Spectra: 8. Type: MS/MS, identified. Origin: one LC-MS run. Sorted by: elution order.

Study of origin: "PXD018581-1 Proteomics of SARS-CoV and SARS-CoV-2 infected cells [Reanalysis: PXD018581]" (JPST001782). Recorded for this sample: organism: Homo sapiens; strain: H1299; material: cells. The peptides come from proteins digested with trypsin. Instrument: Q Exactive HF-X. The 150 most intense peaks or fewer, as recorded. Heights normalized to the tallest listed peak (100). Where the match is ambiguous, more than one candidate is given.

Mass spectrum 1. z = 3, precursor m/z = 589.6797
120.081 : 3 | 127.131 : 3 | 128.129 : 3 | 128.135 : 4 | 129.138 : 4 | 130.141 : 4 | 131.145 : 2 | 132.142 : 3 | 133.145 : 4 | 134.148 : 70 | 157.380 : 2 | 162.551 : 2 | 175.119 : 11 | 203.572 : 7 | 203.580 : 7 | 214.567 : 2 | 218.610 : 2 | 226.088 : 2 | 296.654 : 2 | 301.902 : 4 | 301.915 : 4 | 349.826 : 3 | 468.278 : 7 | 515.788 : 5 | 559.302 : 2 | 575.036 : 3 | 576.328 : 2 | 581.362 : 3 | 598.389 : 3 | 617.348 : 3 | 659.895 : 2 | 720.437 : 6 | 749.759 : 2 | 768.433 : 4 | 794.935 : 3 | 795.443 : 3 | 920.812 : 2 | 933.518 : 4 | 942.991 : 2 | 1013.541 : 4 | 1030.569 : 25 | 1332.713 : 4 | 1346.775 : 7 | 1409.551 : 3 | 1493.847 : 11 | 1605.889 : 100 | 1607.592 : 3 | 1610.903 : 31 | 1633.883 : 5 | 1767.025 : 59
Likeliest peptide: (tmtpro)-YLRPPNTSLFVR (0.99)
Mods: a TMTpro tag on the N-terminus
Ion assignments: Imm-F = 120.081, reporter = 127.131, reporter = 128.129, reporter = 128.135, reporter = 129.138, reporter = 130.141, reporter = 131.145, reporter = 132.142, reporter = 133.145, reporter = 134.148, y1 = 175.119, b1 = 468.278, y9++ = 515.788, b2 = 581.362, b8++ = 617.348, b3-NH3 = 720.437, y8 = 933.518, y9-NH3 = 1013.541, y9 = 1030.569, b9 = 1346.775, b10 = 1493.847, parent = 1767.025

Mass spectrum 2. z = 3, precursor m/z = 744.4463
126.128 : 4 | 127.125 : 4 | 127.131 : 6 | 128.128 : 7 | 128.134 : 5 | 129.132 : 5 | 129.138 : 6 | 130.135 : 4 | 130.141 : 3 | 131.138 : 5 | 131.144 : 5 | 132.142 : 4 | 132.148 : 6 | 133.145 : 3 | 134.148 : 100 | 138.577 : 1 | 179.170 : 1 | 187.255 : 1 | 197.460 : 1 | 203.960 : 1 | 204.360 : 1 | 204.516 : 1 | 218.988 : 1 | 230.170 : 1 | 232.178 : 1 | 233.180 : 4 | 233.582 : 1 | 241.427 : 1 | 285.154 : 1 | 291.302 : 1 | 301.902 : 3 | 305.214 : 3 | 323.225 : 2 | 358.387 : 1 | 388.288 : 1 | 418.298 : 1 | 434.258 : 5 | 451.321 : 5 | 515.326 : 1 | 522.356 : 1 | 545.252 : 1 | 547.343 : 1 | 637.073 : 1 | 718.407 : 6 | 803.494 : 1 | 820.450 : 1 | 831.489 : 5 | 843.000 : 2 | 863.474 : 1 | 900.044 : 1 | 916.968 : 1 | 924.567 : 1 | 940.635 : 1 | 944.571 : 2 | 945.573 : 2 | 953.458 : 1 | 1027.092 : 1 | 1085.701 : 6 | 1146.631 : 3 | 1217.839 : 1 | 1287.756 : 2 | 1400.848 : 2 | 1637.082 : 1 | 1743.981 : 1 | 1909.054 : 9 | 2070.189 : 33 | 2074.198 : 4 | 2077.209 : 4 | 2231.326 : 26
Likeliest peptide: (tmtpro)-EIGNIISDAMK(tmtpro)K(tmtpro) (0.99)
Mods: a TMTpro tag on the N-terminus, a TMTpro tag on K11 and a TMTpro tag on K12
Ion assignments: reporter = 126.128, reporter = 127.125, reporter = 127.131, reporter = 128.128, reporter = 128.134, reporter = 129.132, reporter = 129.138, reporter = 130.135, reporter = 130.141, reporter = 131.138, reporter = 131.144, reporter = 132.142, reporter = 132.148, reporter = 133.145, reporter = 134.148, IGN internal = 285.154, intact tag = 305.214, b1 = 434.258, y1 = 451.321, b2 = 547.343, b4 = 718.407, a5 = 803.494, b5 = 831.489, y10++ = 843.000, b6 = 944.571, b6 iso1 = 945.573, y4 = 1085.701, b8 = 1146.631, y6 = 1287.756, y7 = 1400.848, parent = 2231.326

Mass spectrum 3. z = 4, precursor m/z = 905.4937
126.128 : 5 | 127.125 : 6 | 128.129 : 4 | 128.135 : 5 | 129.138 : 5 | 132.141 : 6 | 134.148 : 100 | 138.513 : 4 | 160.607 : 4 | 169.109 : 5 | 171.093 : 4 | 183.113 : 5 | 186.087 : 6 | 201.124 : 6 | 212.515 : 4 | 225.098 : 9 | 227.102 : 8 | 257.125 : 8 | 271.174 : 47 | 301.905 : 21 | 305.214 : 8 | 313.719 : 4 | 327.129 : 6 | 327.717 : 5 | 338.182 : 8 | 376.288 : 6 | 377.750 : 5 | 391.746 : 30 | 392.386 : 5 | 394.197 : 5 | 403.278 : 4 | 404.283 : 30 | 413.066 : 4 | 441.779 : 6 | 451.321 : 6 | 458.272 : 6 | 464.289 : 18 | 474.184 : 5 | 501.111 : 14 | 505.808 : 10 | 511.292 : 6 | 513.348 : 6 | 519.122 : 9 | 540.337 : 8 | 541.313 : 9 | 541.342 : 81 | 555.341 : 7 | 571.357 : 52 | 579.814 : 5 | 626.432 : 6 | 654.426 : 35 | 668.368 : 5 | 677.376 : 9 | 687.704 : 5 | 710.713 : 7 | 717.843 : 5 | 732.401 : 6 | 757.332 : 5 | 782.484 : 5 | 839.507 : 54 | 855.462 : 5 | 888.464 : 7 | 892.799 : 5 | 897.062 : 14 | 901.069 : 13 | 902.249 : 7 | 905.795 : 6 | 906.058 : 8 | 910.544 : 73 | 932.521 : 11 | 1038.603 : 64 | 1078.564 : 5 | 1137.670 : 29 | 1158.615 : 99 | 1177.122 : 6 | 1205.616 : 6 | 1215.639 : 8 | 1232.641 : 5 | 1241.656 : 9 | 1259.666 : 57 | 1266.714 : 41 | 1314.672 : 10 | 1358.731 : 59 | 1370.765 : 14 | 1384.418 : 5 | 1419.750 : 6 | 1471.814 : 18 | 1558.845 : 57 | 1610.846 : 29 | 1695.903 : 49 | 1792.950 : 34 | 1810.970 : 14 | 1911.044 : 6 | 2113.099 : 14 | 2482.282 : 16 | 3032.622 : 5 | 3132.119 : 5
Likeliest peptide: (tmtpro)-VHIQGAQVESQEVTIHSIVTPEFVDLSVPR (0.99)
Mods: a TMTpro tag on the N-terminus
Ion assignments: reporter = 126.128, reporter = 127.125, reporter = 128.129, reporter = 128.135, reporter = 129.138, reporter = 132.141, reporter = 134.148, VT-H2O internal = 183.113, QG internal = 186.087, VT internal = 201.124, HS internal = 225.098, PE internal = 227.102, QGA internal = 257.125, b2++ = 271.174, intact tag = 305.214, b3++ = 327.717, IHS internal = 338.182, a1 = 376.288, b4++ = 391.746, b1 = 404.283, y4 = 458.272, ESQE internal = 474.184, b7-NH3++ = 511.292, a2 = 513.348, b2 = 541.342, y5 = 571.357, y10++ = 579.814, a3 = 626.432, b3 = 654.426, y6-H2O = 668.368, b10++ = 677.376, b16+++ = 687.704, b11-H2O++ = 732.401, b4 = 782.484, b5 = 839.507, b13++ = 855.462, b6 = 910.544, y8 = 932.521, b7 = 1038.603, b8 = 1137.670, y10 = 1158.615, y21++ = 1177.122, y22-H2O++ = 1232.641, y22++ = 1241.656, y11 = 1259.666, b9 = 1266.714, y12 = 1358.731, y13 = 1471.814, y14 = 1558.845, b12 = 1610.846, y15 = 1695.903, b14-H2O = 1792.950, b14 = 1810.970, y22 = 2482.282

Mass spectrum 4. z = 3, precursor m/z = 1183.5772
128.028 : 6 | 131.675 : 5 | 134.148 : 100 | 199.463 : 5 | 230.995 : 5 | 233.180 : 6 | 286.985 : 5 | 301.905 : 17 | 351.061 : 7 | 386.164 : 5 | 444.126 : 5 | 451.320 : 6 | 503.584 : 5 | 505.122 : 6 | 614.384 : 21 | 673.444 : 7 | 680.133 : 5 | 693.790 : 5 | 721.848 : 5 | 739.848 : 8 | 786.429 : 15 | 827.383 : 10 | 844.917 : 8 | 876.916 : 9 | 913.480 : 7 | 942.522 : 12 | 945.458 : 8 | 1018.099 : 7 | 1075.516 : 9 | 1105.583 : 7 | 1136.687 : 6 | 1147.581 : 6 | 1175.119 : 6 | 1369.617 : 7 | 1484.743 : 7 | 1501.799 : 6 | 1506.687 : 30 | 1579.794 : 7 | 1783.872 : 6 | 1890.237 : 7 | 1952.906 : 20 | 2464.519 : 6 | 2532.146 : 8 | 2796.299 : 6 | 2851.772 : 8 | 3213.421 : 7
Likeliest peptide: (tmtpro)-TM(ox)VGFGPEDDHFVAELTYNYGVGDYK(tmtpro) (0.90)
Mods: a TMTpro tag on the N-terminus, oxidation on M2 and a TMTpro tag on K26
Ion assignments: reporter = 134.148, y1 = 451.320, y2 = 614.384, y4 = 786.429, b12++ = 827.383, b13++ = 876.916, b6 = 913.480, y6 = 942.522, y7 = 1105.583, b10 = 1369.617, b11 = 1506.687, y11-NH3 = 1579.794, b15 = 1952.906

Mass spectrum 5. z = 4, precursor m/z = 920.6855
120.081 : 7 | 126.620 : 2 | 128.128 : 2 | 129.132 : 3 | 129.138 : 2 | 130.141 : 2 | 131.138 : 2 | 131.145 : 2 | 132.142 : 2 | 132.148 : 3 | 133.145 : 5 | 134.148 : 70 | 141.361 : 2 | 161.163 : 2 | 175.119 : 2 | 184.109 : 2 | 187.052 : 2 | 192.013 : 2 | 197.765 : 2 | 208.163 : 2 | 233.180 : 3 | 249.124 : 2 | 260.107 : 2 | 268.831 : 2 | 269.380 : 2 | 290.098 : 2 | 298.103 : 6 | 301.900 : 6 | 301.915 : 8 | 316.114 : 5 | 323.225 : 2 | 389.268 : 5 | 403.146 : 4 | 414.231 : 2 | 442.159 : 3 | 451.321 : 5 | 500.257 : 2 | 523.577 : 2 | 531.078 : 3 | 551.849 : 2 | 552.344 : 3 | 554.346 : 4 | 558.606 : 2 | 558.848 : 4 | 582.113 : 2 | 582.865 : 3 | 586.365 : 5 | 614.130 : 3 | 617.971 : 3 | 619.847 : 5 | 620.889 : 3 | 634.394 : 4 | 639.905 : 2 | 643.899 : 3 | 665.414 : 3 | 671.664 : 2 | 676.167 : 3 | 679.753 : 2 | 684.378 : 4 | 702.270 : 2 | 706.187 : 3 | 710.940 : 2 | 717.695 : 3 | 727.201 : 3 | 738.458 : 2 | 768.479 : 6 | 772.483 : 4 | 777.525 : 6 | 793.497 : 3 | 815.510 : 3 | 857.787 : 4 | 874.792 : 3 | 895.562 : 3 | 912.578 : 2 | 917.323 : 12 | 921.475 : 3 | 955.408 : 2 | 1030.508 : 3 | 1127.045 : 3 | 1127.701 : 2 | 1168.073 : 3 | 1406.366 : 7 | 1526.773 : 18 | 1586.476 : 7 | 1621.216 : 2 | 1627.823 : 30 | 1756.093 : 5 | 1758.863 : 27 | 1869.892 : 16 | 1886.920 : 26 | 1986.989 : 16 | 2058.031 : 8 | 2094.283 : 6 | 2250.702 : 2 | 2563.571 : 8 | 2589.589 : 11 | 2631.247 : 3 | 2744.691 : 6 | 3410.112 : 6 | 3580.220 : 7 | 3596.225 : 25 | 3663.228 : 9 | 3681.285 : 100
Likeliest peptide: (ac)-ASDSGNQGTLC(cam)TLEFAVQMTC(cam)QSC(cam)VDAVRK(tmtpro) (0.90)
Mods: acetylation on the N-terminus, carbamidomethylation on C11, carbamidomethylation on C21, carbamidomethylation on C24 and a TMTpro tag on K30
Ion assignments: Imm-F = 120.081, reporter = 128.128, reporter = 129.132, reporter = 129.138, reporter = 130.141, reporter = 131.138, reporter = 131.145, reporter = 132.142, reporter = 132.148, reporter = 133.145, reporter = 134.148, SDS internal = 290.098, b3-H2O = 298.103, b3 = 316.114, y4++ = 389.268, b4 = 403.146, b5-H2O = 442.159, y1 = 451.321, y8++ = 619.847, b7 = 702.270, y4 = 777.525, b10-H2O = 955.408, y10 = 1526.773, y11 = 1627.823, y12 = 1758.863, y13-NH3 = 1869.892, y13 = 1886.920

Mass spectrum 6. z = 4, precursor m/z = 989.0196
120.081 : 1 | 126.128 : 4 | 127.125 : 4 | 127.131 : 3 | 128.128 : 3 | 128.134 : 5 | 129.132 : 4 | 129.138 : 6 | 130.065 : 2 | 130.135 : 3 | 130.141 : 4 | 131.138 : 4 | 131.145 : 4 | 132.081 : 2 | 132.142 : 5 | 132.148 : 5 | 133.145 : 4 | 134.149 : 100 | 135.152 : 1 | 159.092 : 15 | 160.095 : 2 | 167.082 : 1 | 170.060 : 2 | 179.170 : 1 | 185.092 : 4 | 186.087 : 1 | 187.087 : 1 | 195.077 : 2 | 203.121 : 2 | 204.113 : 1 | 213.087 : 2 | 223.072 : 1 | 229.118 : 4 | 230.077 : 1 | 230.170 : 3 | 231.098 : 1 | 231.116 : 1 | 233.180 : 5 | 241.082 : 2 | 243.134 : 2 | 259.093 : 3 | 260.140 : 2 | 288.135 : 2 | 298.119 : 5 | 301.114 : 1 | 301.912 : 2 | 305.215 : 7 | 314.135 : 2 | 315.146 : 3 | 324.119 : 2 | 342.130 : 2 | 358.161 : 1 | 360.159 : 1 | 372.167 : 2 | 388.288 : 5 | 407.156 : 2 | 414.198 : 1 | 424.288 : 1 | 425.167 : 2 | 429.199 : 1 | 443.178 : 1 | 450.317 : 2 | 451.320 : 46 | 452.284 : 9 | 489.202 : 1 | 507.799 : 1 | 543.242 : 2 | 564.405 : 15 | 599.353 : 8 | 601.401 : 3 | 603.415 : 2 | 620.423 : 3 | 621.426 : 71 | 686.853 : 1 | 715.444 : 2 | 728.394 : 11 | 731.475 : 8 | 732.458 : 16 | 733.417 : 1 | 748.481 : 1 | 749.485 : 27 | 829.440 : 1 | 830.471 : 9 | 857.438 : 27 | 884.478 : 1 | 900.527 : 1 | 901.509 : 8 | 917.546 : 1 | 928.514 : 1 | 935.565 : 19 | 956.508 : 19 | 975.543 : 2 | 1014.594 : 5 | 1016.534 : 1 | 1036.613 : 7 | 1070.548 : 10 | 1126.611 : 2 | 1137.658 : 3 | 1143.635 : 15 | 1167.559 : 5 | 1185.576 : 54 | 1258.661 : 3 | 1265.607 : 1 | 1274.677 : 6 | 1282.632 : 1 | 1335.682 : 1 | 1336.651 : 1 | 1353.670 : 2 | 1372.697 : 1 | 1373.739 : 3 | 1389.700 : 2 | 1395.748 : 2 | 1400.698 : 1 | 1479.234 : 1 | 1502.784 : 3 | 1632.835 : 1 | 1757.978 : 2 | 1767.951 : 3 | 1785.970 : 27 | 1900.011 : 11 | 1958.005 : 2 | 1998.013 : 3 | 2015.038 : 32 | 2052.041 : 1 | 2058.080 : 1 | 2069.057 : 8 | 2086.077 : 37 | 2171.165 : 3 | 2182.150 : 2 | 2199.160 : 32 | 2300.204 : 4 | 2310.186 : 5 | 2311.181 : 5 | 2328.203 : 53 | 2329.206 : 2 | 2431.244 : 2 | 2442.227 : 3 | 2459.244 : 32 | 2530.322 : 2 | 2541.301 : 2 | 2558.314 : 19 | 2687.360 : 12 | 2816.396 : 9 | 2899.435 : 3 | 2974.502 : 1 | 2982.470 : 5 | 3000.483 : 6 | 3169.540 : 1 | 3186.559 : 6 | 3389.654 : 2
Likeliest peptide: (tmtpro)-FFEEVNDPAK(tmtpro)NDALEMVEETTWQGLK(tmtpro) (0.99)
Mods: a TMTpro tag on the N-terminus, a TMTpro tag on K10 and a TMTpro tag on K26
Ion assignments: Imm-F = 120.081, reporter = 126.128, reporter = 127.125, reporter = 127.131, reporter = 128.128, reporter = 128.134, reporter = 129.132, reporter = 129.138, reporter = 130.135, reporter = 130.141, reporter = 131.138, reporter = 131.145, reporter = 132.142, reporter = 132.148, reporter = 133.145, reporter = 134.149, reporter = 135.152, Imm-W = 159.092, Imm-W iso1 = 160.095, DP-CO internal = 185.092, QG internal = 186.087, MV-CO internal = 203.121, DP internal = 213.087, EV internal = 229.118, ND internal = 230.077, ET internal = 231.098, MV internal = 231.116, EE-H2O internal = 241.082, LE internal = 243.134, EE internal = 259.093, TW-CO internal = 260.140, TW internal = 288.135, NDA internal = 301.114, intact tag = 305.215, WQ internal = 315.146, EEV internal = 358.161, EMV internal = 360.159, WQG internal = 372.167, NDAL internal = 414.198, a1 = 424.288, DALE internal = 429.199, y1 = 451.320, b1 = 452.284, EMVE internal = 489.202, y2 = 564.405, b2 = 599.353, PAK(tmtpro) internal = 601.401, y3-H2O = 603.415, y3 = 621.426, PAK(tmtpro)N internal = 715.444, b3 = 728.394, y4-H2O = 731.475, y4-NH3 = 732.458, AK(tmtpro)ND internal = 733.417, y4 = 749.485, a4 = 829.440, PAK(tmtpro)ND internal = 830.471, b4 = 857.438, b10-H2O++ = 884.478, PAK(tmtpro)NDA internal = 901.509, a5 = 928.514, y5 = 935.565, b5 = 956.508, y6 = 1036.613, b6 = 1070.548, y7 = 1137.658, b7-H2O = 1167.559, b7 = 1185.576, b8-NH3 = 1265.607, b8 = 1282.632, b9-NH3 = 1336.651, b9 = 1353.670, y9 = 1395.748, a10 = 1757.978, b10-H2O = 1767.951, b10 = 1785.970, b11 = 1900.011, b12-NH3 = 1998.013, b12 = 2015.038, a13 = 2058.080, b13-NH3 = 2069.057, b13 = 2086.077, a14 = 2171.165, b14-NH3 = 2182.150, b14 = 2199.160, a15 = 2300.204, b15-H2O = 2310.186, b15-H2O iso1 = 2311.181, b15 = 2328.203, b15 iso1 = 2329.206, a16 = 2431.244, b16-NH3 = 2442.227, b16 = 2459.244, a17 = 2530.322, b17-NH3 = 2541.301, b17 = 2558.314, b18 = 2687.360, b19 = 2816.396, b20-H2O = 2899.435, b21-H2O = 3000.483, b22-H2O = 3186.559, b24 = 3389.654

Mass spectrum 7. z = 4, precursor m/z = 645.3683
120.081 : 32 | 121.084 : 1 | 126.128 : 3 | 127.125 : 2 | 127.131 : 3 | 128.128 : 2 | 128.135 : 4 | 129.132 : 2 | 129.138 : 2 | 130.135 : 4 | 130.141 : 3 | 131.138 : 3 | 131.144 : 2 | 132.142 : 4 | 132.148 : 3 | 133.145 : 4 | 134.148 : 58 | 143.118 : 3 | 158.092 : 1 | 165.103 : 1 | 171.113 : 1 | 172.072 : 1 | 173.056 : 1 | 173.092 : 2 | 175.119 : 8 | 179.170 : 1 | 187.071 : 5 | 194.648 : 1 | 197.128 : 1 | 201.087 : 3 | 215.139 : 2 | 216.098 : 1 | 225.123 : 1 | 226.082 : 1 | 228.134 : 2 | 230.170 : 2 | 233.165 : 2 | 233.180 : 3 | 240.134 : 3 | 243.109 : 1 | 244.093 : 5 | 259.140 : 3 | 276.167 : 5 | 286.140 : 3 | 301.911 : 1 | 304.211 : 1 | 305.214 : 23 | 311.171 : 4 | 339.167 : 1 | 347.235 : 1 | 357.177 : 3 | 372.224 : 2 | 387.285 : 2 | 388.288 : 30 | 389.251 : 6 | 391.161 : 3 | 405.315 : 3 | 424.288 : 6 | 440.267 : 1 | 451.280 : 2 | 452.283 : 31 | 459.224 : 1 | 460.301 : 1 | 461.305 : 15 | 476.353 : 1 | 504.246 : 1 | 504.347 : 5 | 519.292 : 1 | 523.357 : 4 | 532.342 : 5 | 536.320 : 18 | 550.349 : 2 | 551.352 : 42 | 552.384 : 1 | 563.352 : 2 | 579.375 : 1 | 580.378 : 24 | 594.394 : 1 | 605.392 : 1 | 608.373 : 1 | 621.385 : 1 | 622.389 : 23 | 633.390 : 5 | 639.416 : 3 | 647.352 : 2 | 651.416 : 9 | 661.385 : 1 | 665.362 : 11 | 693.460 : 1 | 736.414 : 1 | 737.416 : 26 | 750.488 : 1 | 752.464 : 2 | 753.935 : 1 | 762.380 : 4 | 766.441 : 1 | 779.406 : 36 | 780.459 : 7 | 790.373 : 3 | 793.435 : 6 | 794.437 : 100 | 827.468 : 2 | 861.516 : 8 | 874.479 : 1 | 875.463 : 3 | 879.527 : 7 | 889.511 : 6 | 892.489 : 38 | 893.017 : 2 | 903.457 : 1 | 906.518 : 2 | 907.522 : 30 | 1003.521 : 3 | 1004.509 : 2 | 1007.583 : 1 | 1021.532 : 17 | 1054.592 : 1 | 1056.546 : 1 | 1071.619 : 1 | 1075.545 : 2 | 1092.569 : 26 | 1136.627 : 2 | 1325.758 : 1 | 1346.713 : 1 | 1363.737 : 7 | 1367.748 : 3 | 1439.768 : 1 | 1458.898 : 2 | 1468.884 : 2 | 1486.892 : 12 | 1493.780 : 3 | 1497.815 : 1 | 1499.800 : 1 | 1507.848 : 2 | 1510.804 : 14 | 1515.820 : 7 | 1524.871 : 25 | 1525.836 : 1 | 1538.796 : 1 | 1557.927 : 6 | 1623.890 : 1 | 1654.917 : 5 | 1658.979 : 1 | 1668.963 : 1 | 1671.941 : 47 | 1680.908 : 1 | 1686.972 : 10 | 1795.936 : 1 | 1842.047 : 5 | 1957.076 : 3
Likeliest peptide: (tmtpro)-FVADGIFK(tmtpro)AELNEFLTR (0.99)
Mods: a TMTpro tag on the N-terminus and a TMTpro tag on K8
Ion assignments: Imm-F = 120.081, Imm-F iso1 = 121.084, reporter = 126.128, reporter = 127.125, reporter = 127.131, reporter = 128.128, reporter = 128.135, reporter = 129.132, reporter = 129.138, reporter = 130.135, reporter = 130.141, reporter = 131.138, reporter = 131.144, reporter = 132.142, reporter = 132.148, reporter = 133.145, reporter = 134.148, VA-CO internal = 143.118, y1-NH3 = 158.092, VA internal = 171.113, DG internal = 173.056, AE-CO internal = 173.092, y1 = 175.119, AD internal = 187.071, LT-H2O internal = 197.128, AE internal = 201.087, LT internal = 215.139, NE-CO internal = 216.098, NE-H2O internal = 226.082, LN internal = 228.134, NE internal = 244.093, y2-NH3 = 259.140, y2 = 276.167, VAD internal = 286.140, intact tag = 305.214, ELN-H2O internal = 339.167, ELN internal = 357.177, y3-NH3 = 372.224, y3 = 389.251, NEF internal = 391.161, a1 = 424.288, b1 = 452.283, K(tmtpro)A-CO internal = 476.353, LNEF internal = 504.246, K(tmtpro)A internal = 504.347, y4-NH3 = 519.292, a2 = 523.357, y4 = 536.320, b2 = 551.352, FK(tmtpro)-CO internal = 552.384, FK(tmtpro) internal = 580.378, a3 = 594.394, b3 = 622.389, K(tmtpro)AE internal = 633.390, y5-H2O = 647.352, FK(tmtpro)A internal = 651.416, y5 = 665.362, IFK(tmtpro) internal = 693.460, b4 = 737.416, GIFK(tmtpro) internal = 750.488, y10-H2O++ = 753.935, y6-NH3 = 762.380, a5 = 766.441, y6 = 779.406, FK(tmtpro)AE internal = 780.459, b5 = 794.437, y11-H2O++ = 827.468, y7-H2O = 874.479, y7-NH3 = 875.463, a6 = 879.527, b6-H2O = 889.511, y7 = 892.489, y12++ = 893.017, b6 = 907.522, y8-H2O = 1003.521, y8-NH3 = 1004.509, y8 = 1021.532, b7 = 1054.592, y9-NH3 = 1075.545, y9 = 1092.569, a8 = 1458.898, b8-H2O = 1468.884, b8 = 1486.892, y10-NH3 = 1507.848, y10 = 1524.871, b9 = 1557.927, y11-NH3 = 1654.917, a10 = 1658.979, b10-H2O = 1668.963, y11 = 1671.941, b10 = 1686.972, y13 = 1842.047, y14 = 1957.076

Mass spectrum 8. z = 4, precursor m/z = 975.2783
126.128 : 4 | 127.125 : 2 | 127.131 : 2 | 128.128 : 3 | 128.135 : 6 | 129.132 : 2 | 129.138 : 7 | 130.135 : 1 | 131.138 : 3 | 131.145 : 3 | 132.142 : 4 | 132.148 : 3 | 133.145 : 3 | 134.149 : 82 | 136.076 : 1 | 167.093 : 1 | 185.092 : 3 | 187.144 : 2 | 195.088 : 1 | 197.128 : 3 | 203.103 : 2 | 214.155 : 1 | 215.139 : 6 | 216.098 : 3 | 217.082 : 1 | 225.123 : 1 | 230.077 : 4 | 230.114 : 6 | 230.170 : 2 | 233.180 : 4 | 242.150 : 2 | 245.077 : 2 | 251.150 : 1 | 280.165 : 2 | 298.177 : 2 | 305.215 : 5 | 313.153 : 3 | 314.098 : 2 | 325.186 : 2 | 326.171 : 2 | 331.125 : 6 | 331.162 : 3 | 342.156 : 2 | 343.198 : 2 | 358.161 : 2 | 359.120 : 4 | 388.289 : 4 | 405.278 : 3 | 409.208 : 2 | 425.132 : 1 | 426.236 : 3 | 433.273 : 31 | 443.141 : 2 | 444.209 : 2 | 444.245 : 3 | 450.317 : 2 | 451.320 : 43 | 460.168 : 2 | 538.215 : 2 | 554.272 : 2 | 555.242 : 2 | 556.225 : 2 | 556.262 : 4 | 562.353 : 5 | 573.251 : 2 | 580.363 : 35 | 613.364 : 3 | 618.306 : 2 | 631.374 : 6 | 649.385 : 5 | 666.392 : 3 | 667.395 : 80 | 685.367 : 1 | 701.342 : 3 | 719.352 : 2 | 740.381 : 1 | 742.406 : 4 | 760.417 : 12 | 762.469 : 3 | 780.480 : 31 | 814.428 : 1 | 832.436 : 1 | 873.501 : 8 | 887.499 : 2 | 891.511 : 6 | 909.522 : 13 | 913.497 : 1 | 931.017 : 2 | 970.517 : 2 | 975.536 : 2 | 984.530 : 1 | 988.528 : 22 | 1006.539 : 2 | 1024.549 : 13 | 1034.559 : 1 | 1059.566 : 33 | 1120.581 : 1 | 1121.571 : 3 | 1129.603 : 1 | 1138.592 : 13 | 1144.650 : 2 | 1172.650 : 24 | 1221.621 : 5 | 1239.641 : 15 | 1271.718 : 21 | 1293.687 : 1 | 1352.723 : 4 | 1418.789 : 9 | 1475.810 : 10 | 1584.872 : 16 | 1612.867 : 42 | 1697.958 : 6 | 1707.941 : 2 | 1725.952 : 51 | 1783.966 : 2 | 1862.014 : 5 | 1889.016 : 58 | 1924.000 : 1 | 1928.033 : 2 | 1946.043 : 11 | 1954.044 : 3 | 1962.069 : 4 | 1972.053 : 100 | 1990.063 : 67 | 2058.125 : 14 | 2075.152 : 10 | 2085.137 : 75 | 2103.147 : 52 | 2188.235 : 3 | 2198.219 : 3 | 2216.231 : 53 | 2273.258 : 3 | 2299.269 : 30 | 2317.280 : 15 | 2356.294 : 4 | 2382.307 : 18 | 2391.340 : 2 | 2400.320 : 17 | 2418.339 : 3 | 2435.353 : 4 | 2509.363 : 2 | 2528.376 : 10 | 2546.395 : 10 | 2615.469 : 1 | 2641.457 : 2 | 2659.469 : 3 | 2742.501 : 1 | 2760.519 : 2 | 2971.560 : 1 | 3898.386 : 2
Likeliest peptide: (tmtpro)-QPTELDALVFGHLYTILTTQLTNDELSEK(tmtpro) (0.99)
Mods: a TMTpro tag on the N-terminus and a TMTpro tag on K29
Ion assignments: reporter = 126.128, reporter = 127.125, reporter = 127.131, reporter = 128.128, reporter = 128.135, reporter = 129.132, reporter = 129.138, reporter = 130.135, reporter = 131.138, reporter = 131.145, reporter = 132.142, reporter = 132.148, reporter = 133.145, reporter = 134.149, Imm-Y = 136.076, GH-CO internal = 167.093, TT-H2O internal = 185.092, TI-CO internal = 187.144, GH internal = 195.088, TI-H2O internal = 197.128, TT internal = 203.103, QL-CO internal = 214.155, TI internal = 215.139, TN internal = 216.098, SE internal = 217.082, ND internal = 230.077, TQ internal = 230.114, QL internal = 242.150, DE internal = 245.077, HL internal = 251.150, intact tag = 305.215, TTQ-H2O internal = 313.153, TQL-H2O internal = 325.186, TND internal = 331.125, TTQ internal = 331.162, FGH internal = 342.156, TQL internal = 343.198, ELD internal = 358.161, NDE internal = 359.120, a1 = 405.278, b1 = 433.273, LTND internal = 444.209, LTTQ internal = 444.245, y1 = 451.320, TNDE internal = 460.168, PTELD internal = 556.262, y2-H2O = 562.353, y2 = 580.363, b3-H2O = 613.364, b3 = 631.374, y3-H2O = 649.385, y3 = 667.395, b4-H2O = 742.406, b4 = 760.417, y4-H2O = 762.469, y4 = 780.480, b5 = 873.501, y5-H2O = 891.511, y5 = 909.522, b6-H2O = 970.517, b6 = 988.528, y6-H2O = 1006.539, y6 = 1024.549, b7 = 1059.566, y7-H2O = 1120.581, y7-NH3 = 1121.571, y7 = 1138.592, a8 = 1144.650, b8 = 1172.650, y8-H2O = 1221.621, y8 = 1239.641, b9 = 1271.718, y9 = 1352.723, b10 = 1418.789, b11 = 1475.810, a12 = 1584.872, b12 = 1612.867, a13 = 1697.958, b13-H2O = 1707.941, b13 = 1725.952, b14 = 1889.016, a15 = 1962.069, b15-H2O = 1972.053, b15 = 1990.063, a16 = 2075.152, b16-H2O = 2085.137, b16 = 2103.147, a17 = 2188.235, b17-H2O = 2198.219, b17 = 2216.231, b18-H2O = 2299.269, b18 = 2317.280, b19-H2O = 2400.320, b19 = 2418.339, b20-H2O = 2528.376, b20 = 2546.395, b21-H2O = 2641.457, b21 = 2659.469, b22-H2O = 2742.501, b22 = 2760.519, b24-H2O = 2971.560